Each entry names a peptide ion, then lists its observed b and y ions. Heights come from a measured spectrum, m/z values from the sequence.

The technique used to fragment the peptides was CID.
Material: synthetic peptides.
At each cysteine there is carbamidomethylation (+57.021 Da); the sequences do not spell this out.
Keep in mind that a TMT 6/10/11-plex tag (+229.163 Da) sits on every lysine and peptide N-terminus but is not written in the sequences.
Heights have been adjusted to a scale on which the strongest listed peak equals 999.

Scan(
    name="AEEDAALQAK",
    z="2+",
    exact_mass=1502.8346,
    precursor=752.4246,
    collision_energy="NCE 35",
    mz=[301.207,376.276,430.250,447.313,559.292,575.371,602.325,674.319,688.456,745.357,759.493,816.394,830.530,929.478,945.557,1057.536,1074.599,1128.573,1203.642],
    intensity=[70,210,150,250,160,240,30,999,230,90,120,300,689,240,160,220,130,130,110],
    assignment=["b(1)","y(1)","b(2)","y(2)","b(3)","y(3)","y(9)(2+)","b(4)","y(4)","b(5)","y(5)","b(6)","y(6)","b(7)","y(7)","b(8)","y(8)","b(9)","y(9)"]
)

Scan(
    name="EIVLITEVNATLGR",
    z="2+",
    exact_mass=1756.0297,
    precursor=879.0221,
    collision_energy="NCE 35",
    mz=[345.224,359.213,446.272,472.297,517.309,571.365,631.352,684.449,730.421,797.533,859.463,898.581,960.511,1027.624,1073.595,1126.692,1186.679,1240.735,1285.747,1311.772,1398.832,1412.820,1582.925],
    intensity=[20,569,30,659,50,889,130,999,460,689,250,160,959,220,769,150,889,70,639,80,390,20,40],
    assignment=["y(3)","b(1)","y(4)","b(2)","y(5)","b(3)","y(6)","b(4)","y(7)","b(5)","y(8)","b(6)","y(9)","b(7)","y(10)","b(8)","y(11)","b(9)","y(12)","b(10)","y(13)","b(11)","b(13)"]
)

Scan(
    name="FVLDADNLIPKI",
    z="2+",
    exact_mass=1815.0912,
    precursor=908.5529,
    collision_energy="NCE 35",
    mz=[377.239,476.307,489.360,586.413,589.391,699.497,704.418,775.455,812.581,843.006,890.482,926.624,1004.525,1041.651,1112.688,1117.609,1227.715,1230.693,1340.799,1439.867],
    intensity=[60,80,30,999,80,120,390,60,40,180,270,170,130,50,220,360,70,689,60,40],
    assignment=["b(1)","b(2)","y(2)","y(3)","b(3)","y(4)","b(4)","b(5)","y(5)","b(11)(2+)","b(6)","y(6)","b(7)","y(7)","y(8)","b(8)","y(9)","b(9)","y(10)","y(11)"]
)

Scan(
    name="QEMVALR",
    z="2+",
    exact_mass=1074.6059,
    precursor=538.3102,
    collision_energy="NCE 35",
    mz=[175.119,229.658,288.203,358.229,359.240,458.309,487.271,589.349,618.312,717.380,718.392,788.417,901.501],
    intensity=[230,20,20,170,160,60,380,370,330,529,460,999,500],
    assignment=["y(1)","y(4)(2+)","y(2)","b(1)","y(3)","y(4)","b(2)","y(5)","b(3)","b(4)","y(6)","b(5)","b(6)"]
)

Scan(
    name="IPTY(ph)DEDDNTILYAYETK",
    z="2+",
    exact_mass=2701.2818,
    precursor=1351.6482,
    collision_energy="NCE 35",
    mz=[376.276,440.307,477.323,541.355,606.366,665.876,722.898,769.429,780.411,784.384,837.925,840.466,899.411,902.446,959.960,1003.530,1028.454,1081.474,1116.614,1143.481,1180.525,1229.698,1258.508,1330.746,1372.551,1444.788,1473.598,1559.815,1586.682,1674.842,1699.766,1803.885,1862.830,1918.912,1933.867],
    intensity=[60,20,150,30,170,10,40,310,80,90,170,400,340,100,260,789,290,220,949,420,629,390,999,679,120,679,60,410,100,140,270,270,240,110,110],
    assignment=["y(1)","b(2)","y(2)","b(3)","y(3)","y(9)(2+)","y(10)(2+)","y(4)","y(11)(2+)","b(4)","y(12)(2+)","y(5)","b(5)","y(13)(2+)","y(14)(2+)","y(6)","b(6)","y(15)(2+)","y(7)","b(7)","y(17)(2+)","y(8)","b(8)","y(9)","b(9)","y(10)","b(10)","y(11)","b(11)","y(12)","b(12)","y(13)","b(13)","y(14)","b(14)"]
)

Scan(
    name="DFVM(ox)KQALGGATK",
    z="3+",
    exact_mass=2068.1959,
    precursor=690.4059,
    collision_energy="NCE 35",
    mz=[345.197,605.382,612.347,647.865,662.403,704.407,732.918,775.488,846.525,863.010],
    intensity=[250,250,250,749,999,500,250,500,250,500],
    assignment=["b(1)","y(4)","b(6)(2+)","b(7)(2+)","y(5)","b(8)(2+)","b(9)(2+)","y(6)","y(7)","y(12)(2+)"]
)

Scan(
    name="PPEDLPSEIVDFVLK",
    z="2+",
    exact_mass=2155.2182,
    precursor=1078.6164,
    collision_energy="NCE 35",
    mz=[376.276,489.360,553.318,588.428,596.363,668.345,688.405,735.497,781.429,850.524,866.982,878.482,915.509,949.592,965.514,1062.676,1094.557,1191.719,1207.641,1278.751,1306.709,1375.803,1421.736,1488.887,1568.805,1603.914,1667.873,1780.957,1830.010],
    intensity=[238,190,71,71,48,999,48,476,238,143,24,48,452,143,95,166,71,24,95,48,48,357,309,500,48,48,95,119,48],
    assignment=["y(1)","y(2)","b(3)","y(3)","y(8)(2+)","b(4)","y(10)(2+)","y(4)","b(5)","y(5)","y(13)(2+)","b(6)","y(14)(2+)","y(6)","b(7)","y(7)","b(8)","y(8)","b(9)","y(9)","b(10)","y(10)","b(11)","y(11)","b(12)","y(12)","b(13)","b(14)","y(14)"]
)

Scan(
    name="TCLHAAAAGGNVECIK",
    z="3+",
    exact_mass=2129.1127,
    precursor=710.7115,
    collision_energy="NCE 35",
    mz=[371.199,376.276,406.718,442.237,477.755,489.360,491.249,496.276,513.274,541.784,553.297,570.295,588.816,604.333,624.334,627.317,649.390,659.853,676.851,695.372,741.392,763.901,778.433,812.429,821.387,877.501,883.466,900.458,954.503,991.544,1025.540,1048.566,1082.561,1105.587,1139.583,1176.624,1247.661,1253.626,1318.699],
    intensity=[230,380,310,529,729,190,30,10,559,340,20,300,40,100,30,10,430,20,999,50,729,10,859,110,180,420,70,10,70,90,60,140,30,280,20,110,50,10,20],
    assignment=["b(4)(2+)","y(1)","b(5)(2+)","b(6)(2+)","b(7)(2+)","y(2)","b(2)","y(6)(2+)","b(8)(2+)","b(9)(2+)","y(8)(2+)","b(10)(2+)","y(9)(2+)","b(3)","y(10)(2+)","b(11)(2+)","y(3)","y(11)(2+)","b(12)(2+)","y(12)(2+)","b(4)","y(13)(2+)","y(4)","b(5)","b(14)(2+)","y(5)","b(6)","y(15)(2+)","b(7)","y(6)","b(8)","y(7)","b(9)","y(8)","b(10)","y(9)","y(10)","b(11)","y(11)"]
)

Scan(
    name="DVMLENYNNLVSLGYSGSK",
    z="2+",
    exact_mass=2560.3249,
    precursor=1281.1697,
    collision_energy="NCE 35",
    mz=[376.276,444.266,463.308,520.329,575.306,607.361,620.361,688.390,770.425,817.433,827.446,931.476,940.530,994.020,1027.562,1094.539,1109.075,1126.631,1208.582,1239.715,1322.625,1353.758,1435.709,1467.800,1534.777,1621.809,1630.864,1734.893,1744.907,1791.915,1873.949,1954.978,1987.033],
    intensity=[80,100,30,90,230,160,10,180,100,320,649,190,210,50,999,190,40,390,220,240,210,160,430,230,699,160,130,150,270,50,100,40,50],
    assignment=["y(1)","b(2)","y(2)","y(3)","b(3)","y(4)","y(10)(2+)","b(4)","y(5)","b(5)","y(6)","b(6)","y(7)","y(16)(2+)","y(8)","b(7)","y(18)(2+)","y(9)","b(8)","y(10)","b(9)","y(11)","b(10)","y(12)","b(11)","b(12)","y(13)","b(13)","y(14)","b(14)","y(15)","b(15)","y(16)"]
)